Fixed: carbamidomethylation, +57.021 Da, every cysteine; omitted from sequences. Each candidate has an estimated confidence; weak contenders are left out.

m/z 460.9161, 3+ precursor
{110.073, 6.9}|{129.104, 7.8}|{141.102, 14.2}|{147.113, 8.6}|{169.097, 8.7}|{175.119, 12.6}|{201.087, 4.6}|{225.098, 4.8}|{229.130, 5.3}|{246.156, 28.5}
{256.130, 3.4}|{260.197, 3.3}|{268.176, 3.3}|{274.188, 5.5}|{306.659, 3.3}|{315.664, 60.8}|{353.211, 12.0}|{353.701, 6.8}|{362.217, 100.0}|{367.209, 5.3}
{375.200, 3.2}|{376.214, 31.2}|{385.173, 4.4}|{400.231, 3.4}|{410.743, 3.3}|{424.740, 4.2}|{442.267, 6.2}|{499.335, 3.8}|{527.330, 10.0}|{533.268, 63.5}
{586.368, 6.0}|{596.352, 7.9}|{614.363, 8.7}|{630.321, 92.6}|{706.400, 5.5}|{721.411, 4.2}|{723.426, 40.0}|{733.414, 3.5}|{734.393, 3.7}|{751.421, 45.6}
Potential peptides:
1) KRLESHPASEAR	confident
Elemental formula: C57H97N21O19 | Monoisotopic mass: 1379.7270 Da | Bond coverage: 7 of 11 | Protein: Steroidogenic acute regulatory protein, mitochondrial (STAR, P49675) | Order not fixed by the main ion series: K1-E4, A8-S9
Identified fragments: 630.32 is y6+ | 533.27 is y5+ | 315.66 is y6++ | 751.42 is b6+ | 723.43 is a6+ | 376.21 is b6++ | 246.16 is y2+ | 141.10 is int PA-CO | 175.12 is y1+ | 527.33 is b4+ | 614.36 is b5+ | 169.10 is int PA | 596.35 is b5-H2O+ | 110.07 is imm. H | 586.37 is a5+ | 367.21 is b6-H2O++ | 229.13 is y2-NH3+ | 225.10 is int SH | 201.09 is int EA | 385.17 is int PASE | 424.74 is b7++ | 499.34 is a4+ | 734.39 is b6-NH3+ | 733.41 is b6-H2O+ | 256.13 is int PAS | 268.18 is b2-NH3+ | 306.66 is y6-H2O++ | 375.20 is y3+

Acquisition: Organism: Homo sapiens. Sample details: clinical group: histologically normal; time: adult; material: adrenal gland; extract: SDS-PAGE gel protein fractionation; method: gel fractionation, LTQ Orbitrap Elite; fraction: 19. Enzymatic digestion was performed using trypsin. Ions fragmented via HCD.